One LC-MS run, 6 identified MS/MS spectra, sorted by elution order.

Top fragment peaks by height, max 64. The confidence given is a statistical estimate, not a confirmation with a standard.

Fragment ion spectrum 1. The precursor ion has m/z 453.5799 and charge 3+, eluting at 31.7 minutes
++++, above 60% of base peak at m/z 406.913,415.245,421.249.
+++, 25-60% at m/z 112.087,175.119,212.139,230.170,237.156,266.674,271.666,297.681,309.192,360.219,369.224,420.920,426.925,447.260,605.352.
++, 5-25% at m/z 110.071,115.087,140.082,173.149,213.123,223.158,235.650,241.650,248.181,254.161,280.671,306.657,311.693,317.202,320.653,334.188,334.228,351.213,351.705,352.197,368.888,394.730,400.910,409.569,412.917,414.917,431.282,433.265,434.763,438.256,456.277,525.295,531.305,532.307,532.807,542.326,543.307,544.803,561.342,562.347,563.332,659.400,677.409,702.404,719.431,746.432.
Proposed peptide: [+229.1629]-SS[+79.9663]RPPRPPR 0.90; or [+229.1629]-S[+79.9663]SRPPRPPR 0.05
Backbone bonds with an ion: 5 of 8; From protein: Stabilizer of axonemal microtubules 3 (SAXO3, A0A1B0GTJ6); Measured neutral mass: 1357.718 Da; Residues whose order the peaks leave open: S2-R3, P5-R6
Peak assignments (first sequence): [(360.219, "y6++"), (420.920, "precursor-H3PO4+++"), (369.224, "y3"), (605.352, "y5-NH3"), (271.666, "b3-H3PO4++"), (112.087, "imm(R-NH3)"), (175.119, "y1"), (230.170, "cleaved tag"), (702.404, "y6-NH3"), (351.213, "y3-H2O"), (352.197, "y3-NH3"), (542.326, "b3-H3PO4"), (719.431, "y6"), (320.653, "b3++"), (317.202, "b1"), (351.705, "y6-NH3++"), (311.693, "y5++"), (254.161, "y2-H2O")]

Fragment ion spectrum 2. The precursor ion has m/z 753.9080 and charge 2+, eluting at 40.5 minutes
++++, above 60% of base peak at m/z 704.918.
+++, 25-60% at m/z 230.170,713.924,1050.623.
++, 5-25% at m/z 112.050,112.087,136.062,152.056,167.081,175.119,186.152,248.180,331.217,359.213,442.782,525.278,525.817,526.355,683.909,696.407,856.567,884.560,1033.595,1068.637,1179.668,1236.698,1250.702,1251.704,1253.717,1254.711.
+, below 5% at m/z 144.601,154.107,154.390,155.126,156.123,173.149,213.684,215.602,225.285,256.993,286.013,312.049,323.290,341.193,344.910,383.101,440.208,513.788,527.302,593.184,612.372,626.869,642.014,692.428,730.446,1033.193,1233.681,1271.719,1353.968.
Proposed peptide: [+229.1629]-EPAK[+229.1629]PSPS[+79.9663]R 0.95
Backbone bonds with an ion: 5 of 8; From protein: RalA-binding protein 1 (RALBP1, Q15311); Measured neutral mass: 1505.801 Da; Residues whose order the peaks leave open: P2-A3, P5-S6, P7-S8
Peak assignments: [(704.918, "precursor-H3PO4++"), (230.170, "cleaved tag"), (359.213, "b1"), (525.817, "b6-H2O++"), (331.217, "a1"), (175.119, "y1"), (525.278, "y5-H3PO4"), (884.560, "b4"), (526.355, "internal-PAK[+229.1629]"), (442.782, "b4++"), (1068.637, "b6"), (856.567, "a4"), (112.087, "imm(R-NH3)"), (527.302, "b3"), (341.193, "y3-H3PO4")]

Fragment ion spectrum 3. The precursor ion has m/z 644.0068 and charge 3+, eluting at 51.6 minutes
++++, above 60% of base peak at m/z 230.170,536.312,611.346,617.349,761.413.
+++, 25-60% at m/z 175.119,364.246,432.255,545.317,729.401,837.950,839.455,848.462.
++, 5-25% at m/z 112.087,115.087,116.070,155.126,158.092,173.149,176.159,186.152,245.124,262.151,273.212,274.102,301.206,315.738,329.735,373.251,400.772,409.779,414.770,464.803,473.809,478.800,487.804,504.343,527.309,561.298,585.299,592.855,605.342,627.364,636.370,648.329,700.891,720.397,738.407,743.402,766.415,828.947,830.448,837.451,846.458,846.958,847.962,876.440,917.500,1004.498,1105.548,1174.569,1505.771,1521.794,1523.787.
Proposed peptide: [+229.1629]-AK[+229.1629]S[+79.9663]TQDLSEGISR 0.95; or [+229.1629]-AK[+229.1629]ST[+79.9663]QDLSEGISR 0.05
Backbone bonds with an ion: 11 of 12; From protein: A-kinase anchor protein 5 (AKAP5, P24588); Measured neutral mass: 1928.999 Da; Residues whose order the peaks leave open: G10-I11
Peak assignments (first sequence): [(230.170, "cleaved tag"), (611.346, "precursor-H3PO4+++"), (536.312, "b6-H3PO4++"), (761.413, "y7"), (175.119, "y1"), (432.255, "y4"), (364.246, "b3-H3PO4++"), (729.401, "b10-H3PO4++"), (245.124, "y2-NH3"), (301.206, "b1"), (636.370, "b8-H3PO4++"), (648.329, "y6"), (158.092, "y1-NH3"), (700.891, "b9-H3PO4++"), (273.212, "a1"), (876.440, "y8"), (329.735, "b2++"), (1174.569, "y11-H3PO4"), (561.298, "y5"), (112.087, "imm(R-NH3)"), (1105.548, "y10"), (274.102, "internal-SEG"), (592.855, "b7-H3PO4++"), (478.800, "b5-H3PO4++"), (1004.498, "y9"), (766.415, "y12-H3PO4++"), (414.770, "b4-H3PO4++"), (585.299, "b6++"), (743.402, "y7-H2O"), (262.151, "y2")]

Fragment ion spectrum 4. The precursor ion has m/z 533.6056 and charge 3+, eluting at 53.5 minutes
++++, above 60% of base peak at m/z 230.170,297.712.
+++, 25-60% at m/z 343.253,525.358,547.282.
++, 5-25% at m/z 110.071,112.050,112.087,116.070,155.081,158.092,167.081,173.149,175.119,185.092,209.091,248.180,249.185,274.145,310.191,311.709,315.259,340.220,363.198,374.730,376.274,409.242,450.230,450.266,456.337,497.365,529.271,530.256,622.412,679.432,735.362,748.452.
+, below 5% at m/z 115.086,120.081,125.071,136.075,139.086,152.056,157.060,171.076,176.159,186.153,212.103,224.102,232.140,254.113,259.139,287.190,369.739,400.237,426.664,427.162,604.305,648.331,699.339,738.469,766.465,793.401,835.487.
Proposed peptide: [+229.1629]-IIS[+79.9663]PGSSTPSSTR 0.99
Backbone bonds with an ion: 8 of 12; From protein: Regulation of nuclear pre-mRNA domain-containing protein 2 (RPRD2, Q5VT52); Measured neutral mass: 1597.795 Da; Residues whose order the peaks leave open: S3-S6, S11-T12
Peak assignments: [(230.170, "cleaved tag"), (547.282, "y5"), (525.358, "b3-H3PO4"), (343.253, "b1"), (175.119, "y1"), (450.230, "y4"), (315.259, "a1"), (679.432, "b5-H3PO4"), (274.145, "y5++"), (735.362, "y7"), (158.092, "y1-NH3"), (456.337, "b2"), (530.256, "y5-NH3"), (363.198, "y3"), (112.087, "imm(R-NH3)"), (529.271, "y5-H2O"), (622.412, "b4-H3PO4"), (648.331, "y6"), (259.139, "y2-NH3"), (766.465, "b6-H3PO4")]

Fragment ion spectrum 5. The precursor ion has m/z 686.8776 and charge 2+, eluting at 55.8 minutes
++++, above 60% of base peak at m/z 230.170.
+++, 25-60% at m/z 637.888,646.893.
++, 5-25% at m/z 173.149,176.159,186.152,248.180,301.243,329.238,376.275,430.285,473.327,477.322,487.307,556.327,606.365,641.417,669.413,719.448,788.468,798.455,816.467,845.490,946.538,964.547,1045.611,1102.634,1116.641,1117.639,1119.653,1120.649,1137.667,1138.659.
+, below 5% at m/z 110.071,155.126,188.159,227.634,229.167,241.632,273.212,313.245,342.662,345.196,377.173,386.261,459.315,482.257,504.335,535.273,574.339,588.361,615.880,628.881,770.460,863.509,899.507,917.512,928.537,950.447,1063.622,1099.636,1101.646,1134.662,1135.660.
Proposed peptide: [+229.1629]-VTGS[+79.9663]LETK[+229.1629] 0.99
Backbone bonds with an ion: 7 of 7; From protein: Non-selective voltage-gated ion channel VDAC1 (VDAC1, P21796); Measured neutral mass: 1371.741 Da; Residues whose order the peaks leave open: none
Peak assignments: [(230.170, "cleaved tag"), (637.888, "precursor-H3PO4++"), (301.243, "a1"), (329.238, "b1"), (376.275, "y1"), (477.322, "y2"), (946.538, "y7-H3PO4"), (430.285, "b2"), (556.327, "b4-H3PO4"), (487.307, "b3"), (606.365, "y3"), (845.490, "y6-H3PO4"), (798.455, "b6-H3PO4"), (788.468, "y5-H3PO4"), (669.413, "b5-H3PO4"), (719.448, "y4"), (459.315, "a3"), (899.507, "b7-H3PO4")]

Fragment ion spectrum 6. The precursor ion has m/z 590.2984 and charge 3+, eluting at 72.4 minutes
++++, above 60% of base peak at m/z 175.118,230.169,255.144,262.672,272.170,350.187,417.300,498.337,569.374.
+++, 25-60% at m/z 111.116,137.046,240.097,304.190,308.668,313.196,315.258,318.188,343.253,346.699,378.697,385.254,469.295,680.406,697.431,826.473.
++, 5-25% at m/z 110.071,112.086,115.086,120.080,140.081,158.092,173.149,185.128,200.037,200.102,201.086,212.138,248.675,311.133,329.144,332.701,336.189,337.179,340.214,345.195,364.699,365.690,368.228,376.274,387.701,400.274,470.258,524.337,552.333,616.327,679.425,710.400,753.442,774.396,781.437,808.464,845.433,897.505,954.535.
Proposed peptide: [+229.1629]-IGS[+79.9663]M[+15.9949]TGAEQALLPR 0.95
Backbone bonds with an ion: 11 of 13; From protein: Anion exchange protein 2 (SLC4A2, P04920); Measured neutral mass: 1767.873 Da; Residues whose order the peaks leave open: S3-T5
Peak assignments: [(272.170, "y2"), (255.144, "y2-NH3"), (569.374, "y5"), (230.169, "cleaved tag"), (498.337, "y4"), (175.118, "y1"), (697.431, "y6"), (385.254, "y3"), (469.295, "b3-H3PO4"), (826.473, "y7"), (315.258, "a1"), (680.406, "y6-NH3"), (343.253, "b1"), (311.133, "internal-AEQ-H2O"), (400.274, "b2"), (774.396, "b6-H3PO4"), (616.327, "b4-H3PO4"), (897.505, "y8"), (845.433, "b7-H3PO4"), (158.092, "y1-NH3"), (954.535, "y9"), (329.144, "internal-AEQ"), (201.086, "internal-AE"), (368.228, "y3-NH3"), (200.102, "internal-QA"), (808.464, "y7-H2O"), (112.086, "imm(R-NH3)"), (185.128, "internal-AL")]

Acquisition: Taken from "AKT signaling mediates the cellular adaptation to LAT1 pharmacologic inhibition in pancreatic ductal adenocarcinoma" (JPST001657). Species: Homo sapiens. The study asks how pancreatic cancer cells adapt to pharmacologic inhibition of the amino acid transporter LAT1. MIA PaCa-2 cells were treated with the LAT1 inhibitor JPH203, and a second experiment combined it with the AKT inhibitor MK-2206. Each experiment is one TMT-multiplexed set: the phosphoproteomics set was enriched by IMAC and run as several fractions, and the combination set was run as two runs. enzyme=trypsin. For these measurements the instrument was Q Exactive.